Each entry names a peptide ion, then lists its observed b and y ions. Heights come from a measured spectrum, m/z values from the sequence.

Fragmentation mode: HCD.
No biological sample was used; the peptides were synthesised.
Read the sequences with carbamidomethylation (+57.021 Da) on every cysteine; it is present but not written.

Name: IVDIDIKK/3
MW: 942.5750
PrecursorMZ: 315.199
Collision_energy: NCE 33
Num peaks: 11
147.113 45 y1
194.650 10 y3++
213.160 7 b2
275.208 100 y2
308.705 3 y5++
328.187 6 b3
366.219 2 y6++
388.292 47 y3
503.319 47 y4
616.403 21 y5
731.430 33 y6

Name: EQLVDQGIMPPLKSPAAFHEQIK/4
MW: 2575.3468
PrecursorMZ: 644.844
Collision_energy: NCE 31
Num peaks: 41
147.113 6 y1
258.108 21 b2
260.197 2 y2
327.682 5 y5++
371.193 8 b3
388.255 3 y3
401.216 2 y6++
436.735 1 y7++
470.261 2 b4
489.277 5 y13+++
517.298 6 y4
520.780 6 y9++
521.628 28 y14+++
564.296 4 y10++
565.308 7 y15+++
585.288 1 b5
622.010 3 y17+++
628.343 5 y11++
654.357 10 y5
664.696 2 y18+++
684.885 3 y12++
703.038 4 y19+++
733.412 17 y13++
736.061 1 y20+++
770.368 5 b7
773.756 1 y21+++
781.938 100 y14++
801.425 5 y6
847.458 22 y15++
872.462 4 y7
883.452 2 b8
904.000 3 y16++
932.511 17 y17++
943.500 2 y8
996.540 2 y18++
1040.552 10 y9
1054.054 6 y19++
1127.584 9 y10
1255.679 2 y11
1465.816 3 y13
1562.869 2 y14

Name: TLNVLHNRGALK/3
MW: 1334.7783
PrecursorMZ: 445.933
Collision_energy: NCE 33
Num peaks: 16
147.113 25 y1
215.139 24 b2
260.197 10 y2
329.182 7 b3
388.255 4 y4
398.233 42 y7++
428.250 3 b4
454.775 55 y8++
504.309 23 y9++
538.802 1 b10++
561.331 100 y10++
617.873 20 y11++
658.399 26 y6
795.458 52 y7
908.542 36 y8
1007.611 1 y9

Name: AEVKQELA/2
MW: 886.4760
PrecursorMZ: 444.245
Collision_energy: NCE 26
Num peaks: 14
201.087 45 b2
203.139 10 y2
300.155 4 b3
343.179 15 b6++
344.205 1 y6++
399.721 4 b7++
428.250 3 b4
460.240 3 y4
556.309 7 b5
588.335 17 y5
685.352 100 b6
687.404 39 y6
798.436 16 b7
816.446 4 y7

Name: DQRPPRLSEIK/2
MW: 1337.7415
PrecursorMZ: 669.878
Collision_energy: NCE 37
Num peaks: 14
147.113 14 y1
244.093 6 b2
260.197 7 y2
375.704 2 b6++
400.194 13 b3
470.285 2 y8++
476.271 2 y4
540.283 10 b9++
589.356 2 y5
596.825 3 b10++
612.365 100 y10++
745.457 1 y6
842.509 2 y7
939.562 34 y8

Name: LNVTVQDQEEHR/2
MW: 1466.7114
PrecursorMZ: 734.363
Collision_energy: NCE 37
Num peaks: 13
175.119 36 y1
228.134 100 b2
312.178 33 y2
327.203 9 b3
428.250 9 b4
441.220 5 y3
570.263 7 y4
698.322 34 y5
813.349 22 y6
941.407 51 y7
1040.476 32 y8
1141.523 40 y9
1240.592 15 y10

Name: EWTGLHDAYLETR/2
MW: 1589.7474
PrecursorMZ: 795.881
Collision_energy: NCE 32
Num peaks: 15
175.119 47 y1
276.167 64 y2
405.209 16 y3
502.743 49 y8++
518.293 16 y4
559.285 20 y9++
587.796 15 y10++
638.320 59 y11++
681.357 28 y5
731.360 18 y12++
752.394 57 y6
867.421 80 y7
1004.480 100 y8
1174.585 30 y10
1275.633 35 y11

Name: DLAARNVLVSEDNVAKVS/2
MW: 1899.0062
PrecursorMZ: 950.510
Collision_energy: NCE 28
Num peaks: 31
229.118 2 b2
300.155 1 b3
333.213 17 y3
404.250 12 y4
476.782 2 b9++
503.319 2 y5
527.294 2 b5
617.362 5 y6
641.337 2 b6
642.333 4 b12++
699.355 10 b13++
732.389 3 y7
740.405 8 b7
748.889 26 b14++
784.407 5 b15++
836.455 2 y16++
848.455 7 b16++
853.489 14 b8
861.431 1 y8
892.997 10 y17++
897.989 100 b17++
948.463 7 y9
952.557 41 b9
1039.589 5 b10
1047.532 2 y10
1160.616 2 y11
1168.632 5 b11
1283.659 8 b12
1397.702 5 b13
1496.770 6 b14
1567.807 3 b15

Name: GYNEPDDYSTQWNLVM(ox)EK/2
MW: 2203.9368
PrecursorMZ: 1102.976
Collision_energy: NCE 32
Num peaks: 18
147.113 16 y1
221.092 52 b2
276.155 22 y2
335.135 64 b3
423.191 100 y3
464.178 34 b4
522.259 46 y4
635.343 30 y5
749.386 38 y6
935.466 43 y7
954.348 8 b8
1063.524 17 y8
1164.572 28 y9
1251.604 49 y10
1414.667 17 y11
1529.694 13 y12
1644.721 7 y13
1741.774 40 y14

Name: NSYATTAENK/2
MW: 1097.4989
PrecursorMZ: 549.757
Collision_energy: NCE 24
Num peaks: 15
147.113 2 y1
202.082 44 b2
261.156 10 y2
365.146 39 b3
390.198 6 y3
436.183 13 b4
449.219 7 y8++
461.235 10 y4
492.735 5 y9++
537.230 2 b5
562.283 20 y5
663.331 54 y6
734.368 100 y7
897.431 77 y8
984.463 6 y9